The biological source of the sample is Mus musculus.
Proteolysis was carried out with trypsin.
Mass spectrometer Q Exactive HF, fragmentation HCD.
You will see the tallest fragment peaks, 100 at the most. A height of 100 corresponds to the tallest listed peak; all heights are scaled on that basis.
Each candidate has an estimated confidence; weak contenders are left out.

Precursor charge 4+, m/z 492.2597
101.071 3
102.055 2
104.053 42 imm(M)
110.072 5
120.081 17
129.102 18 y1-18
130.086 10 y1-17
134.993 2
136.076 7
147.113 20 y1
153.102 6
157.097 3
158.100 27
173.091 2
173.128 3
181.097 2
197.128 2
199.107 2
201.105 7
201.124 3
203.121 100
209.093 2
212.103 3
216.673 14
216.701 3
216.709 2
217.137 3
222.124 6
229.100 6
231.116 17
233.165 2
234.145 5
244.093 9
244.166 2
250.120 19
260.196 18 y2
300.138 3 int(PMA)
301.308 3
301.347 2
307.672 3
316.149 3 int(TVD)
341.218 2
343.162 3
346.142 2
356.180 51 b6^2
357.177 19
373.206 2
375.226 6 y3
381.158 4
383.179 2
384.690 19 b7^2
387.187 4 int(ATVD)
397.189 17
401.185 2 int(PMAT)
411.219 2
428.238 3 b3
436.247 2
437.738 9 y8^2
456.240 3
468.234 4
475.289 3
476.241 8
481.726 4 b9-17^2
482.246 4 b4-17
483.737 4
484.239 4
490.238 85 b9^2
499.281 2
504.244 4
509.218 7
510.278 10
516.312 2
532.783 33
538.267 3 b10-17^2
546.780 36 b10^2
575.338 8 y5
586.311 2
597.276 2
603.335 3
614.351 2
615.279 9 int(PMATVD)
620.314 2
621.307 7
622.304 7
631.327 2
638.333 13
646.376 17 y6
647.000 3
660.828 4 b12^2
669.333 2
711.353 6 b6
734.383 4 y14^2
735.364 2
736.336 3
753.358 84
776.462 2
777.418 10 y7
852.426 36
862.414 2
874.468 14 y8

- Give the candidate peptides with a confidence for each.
  RRDAPN[Deamidated]GPNLPMATVDIK (prob. 98%)

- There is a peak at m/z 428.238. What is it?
  m/z 428.238 corresponds to b3, i.e. the first 3 residues (RRD), charge 1+.

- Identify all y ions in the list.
  y1, y2, y3, y5, y6, y7, y8 and y14.

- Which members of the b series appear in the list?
  b3, b6, b7, b9, b10 and b12.

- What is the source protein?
  Actin nucleation-promoting factor WASL (Wasl, Q91YD9), residues 145 to 162.